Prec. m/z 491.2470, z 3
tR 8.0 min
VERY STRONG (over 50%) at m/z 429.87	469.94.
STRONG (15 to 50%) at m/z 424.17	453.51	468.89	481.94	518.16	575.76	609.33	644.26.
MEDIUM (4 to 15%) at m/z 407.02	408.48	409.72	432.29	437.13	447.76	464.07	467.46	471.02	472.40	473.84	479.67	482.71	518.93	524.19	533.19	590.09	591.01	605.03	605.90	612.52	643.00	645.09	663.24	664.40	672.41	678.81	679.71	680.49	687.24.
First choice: IAHDSPNKSDIM(ox)K (confidence 99%)
Mods: oxidation on M12; Calculated monoisotopic mass: 1470.7137 Da; Error: +3.7 ppm; Protein match: Phosphatidylglycerophosphatase A (C8U37_112113, A0A2T5IJ35); Residues the ladder does not order: S5-K8, S9-D10, I11-K13
Assignments: y11 3+ = 429.87, b4 = 437.13, y12 3+ = 453.51, y9 2+ = 518.16, b10 2+ = 533.19, y10 2+ = 575.76, y5 = 609.33, y11 2+ = 644.26, y12 2+ = 679.71

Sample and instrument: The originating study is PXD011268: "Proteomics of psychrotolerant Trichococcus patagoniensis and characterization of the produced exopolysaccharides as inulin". Sample source (organism): Trichococcus patagoniensis. Conditions of this sample: strain: DSM 18806T; material: cells; treatment: growth at 0 °C; extract: French press lysate, in-gel tryptic digest; fraction: gel slice d. Digestion protease: trypsin. The peptide ions were fragmented by CID; the mass spectrometer was LTQ Orbitrap. Fragments were measured at unit resolution, so match them within 0.5 m/z.